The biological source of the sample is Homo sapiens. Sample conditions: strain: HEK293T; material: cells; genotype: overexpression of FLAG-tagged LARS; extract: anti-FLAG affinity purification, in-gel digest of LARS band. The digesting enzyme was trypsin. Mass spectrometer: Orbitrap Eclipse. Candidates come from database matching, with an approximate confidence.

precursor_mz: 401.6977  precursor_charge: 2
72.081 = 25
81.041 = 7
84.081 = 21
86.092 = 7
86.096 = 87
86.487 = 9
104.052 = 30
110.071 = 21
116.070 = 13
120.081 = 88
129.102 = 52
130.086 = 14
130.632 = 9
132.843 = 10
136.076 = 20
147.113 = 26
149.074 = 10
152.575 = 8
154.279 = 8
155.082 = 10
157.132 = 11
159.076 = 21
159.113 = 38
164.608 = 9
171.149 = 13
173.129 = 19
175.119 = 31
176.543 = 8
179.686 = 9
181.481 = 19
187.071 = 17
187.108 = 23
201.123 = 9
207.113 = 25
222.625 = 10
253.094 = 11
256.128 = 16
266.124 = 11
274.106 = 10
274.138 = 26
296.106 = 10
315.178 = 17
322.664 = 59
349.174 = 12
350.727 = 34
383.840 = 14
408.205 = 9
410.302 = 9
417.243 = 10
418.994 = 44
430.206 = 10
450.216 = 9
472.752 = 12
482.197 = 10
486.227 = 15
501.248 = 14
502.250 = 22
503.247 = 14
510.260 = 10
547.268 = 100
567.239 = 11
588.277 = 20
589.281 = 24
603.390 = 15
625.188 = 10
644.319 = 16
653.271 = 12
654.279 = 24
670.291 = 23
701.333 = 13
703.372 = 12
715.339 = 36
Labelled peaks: 175.119 [y1 +R] | 450.216 [y4 +MGS] | 547.268 [y5 +P] | 274.138 [y5²⁺] | 644.319 [y6 +P] | 322.664 [y6²⁺] | 701.333 [y7 +G] | 159.076 [b2 +TG] | 256.128 [b3 +P] | 104.052 [immonium M]
Suggested sequence: TGPPMGSR
Confidence: near certain
Other possibilities: -
Modified residues: none | Explained intensity: 22% | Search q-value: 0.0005 | Protein: Eukaryotic translation initiation factor 4H (EIF4H, Q15056) | Protein's organism: Homo sapiens | Residues whose order the peaks leave open: M5-S7